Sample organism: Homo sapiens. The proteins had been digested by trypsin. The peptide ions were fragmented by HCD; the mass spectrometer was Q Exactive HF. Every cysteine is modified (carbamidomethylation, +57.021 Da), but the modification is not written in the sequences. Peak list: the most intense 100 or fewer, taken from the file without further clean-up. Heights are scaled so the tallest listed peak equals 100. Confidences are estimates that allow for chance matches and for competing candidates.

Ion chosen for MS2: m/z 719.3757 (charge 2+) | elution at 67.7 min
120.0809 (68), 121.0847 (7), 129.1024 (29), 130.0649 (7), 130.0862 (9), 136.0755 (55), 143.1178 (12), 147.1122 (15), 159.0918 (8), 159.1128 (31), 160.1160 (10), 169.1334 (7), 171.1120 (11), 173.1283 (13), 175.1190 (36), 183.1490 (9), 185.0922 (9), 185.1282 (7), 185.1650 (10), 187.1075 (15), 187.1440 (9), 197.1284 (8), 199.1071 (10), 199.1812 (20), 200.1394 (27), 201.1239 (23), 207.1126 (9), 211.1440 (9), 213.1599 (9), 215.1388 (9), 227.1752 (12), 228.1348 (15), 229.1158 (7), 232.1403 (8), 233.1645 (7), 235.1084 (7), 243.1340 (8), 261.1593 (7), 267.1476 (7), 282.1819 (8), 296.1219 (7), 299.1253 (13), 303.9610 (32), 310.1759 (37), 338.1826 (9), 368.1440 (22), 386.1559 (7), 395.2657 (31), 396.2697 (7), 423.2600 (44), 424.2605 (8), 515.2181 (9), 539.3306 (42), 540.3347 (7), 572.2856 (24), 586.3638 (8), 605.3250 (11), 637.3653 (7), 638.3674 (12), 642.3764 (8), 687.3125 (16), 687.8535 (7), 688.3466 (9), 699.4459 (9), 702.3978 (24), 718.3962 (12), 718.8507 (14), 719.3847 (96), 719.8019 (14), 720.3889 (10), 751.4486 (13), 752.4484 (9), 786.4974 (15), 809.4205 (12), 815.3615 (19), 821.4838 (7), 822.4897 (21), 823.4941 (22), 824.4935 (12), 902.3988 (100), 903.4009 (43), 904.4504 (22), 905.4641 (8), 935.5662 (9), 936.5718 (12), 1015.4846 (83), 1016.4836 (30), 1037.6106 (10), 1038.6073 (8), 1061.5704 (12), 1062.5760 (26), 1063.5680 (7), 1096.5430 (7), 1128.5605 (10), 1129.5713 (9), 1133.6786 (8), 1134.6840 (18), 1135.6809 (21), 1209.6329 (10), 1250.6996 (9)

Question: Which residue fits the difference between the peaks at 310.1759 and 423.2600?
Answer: gap=113.0841; residue=leucine or isoleucine (L/I); residue mass=113.0841

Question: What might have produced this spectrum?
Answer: [Gln->pyro-Glu]-QVVILSQDSFYR
Estimated probability: 99%

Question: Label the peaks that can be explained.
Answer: 175.1190 = y1, 338.1826 = y2, 572.2856 = y4, 687.3125 = y5, 815.3615 = y6, 902.3988 = y7, 1015.4846 = y8, 1128.5605 = y9, 310.1759 = b3, 423.2600 = b4, 1209.6329 = y10-H2O, 605.3250 = y10-H2O^2, 282.1819 = a3, 395.2657 = a4, 120.0809 = Imm-F, 136.0755 = Imm-Y, 121.0847 = Imm-F+i, 396.2697 = a4+i, 424.2605 = b4+i, 903.4009 = y7+i, 1016.4836 = y8+i, 1129.5713 = y9+i

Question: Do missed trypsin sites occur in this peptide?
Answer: No missed sites.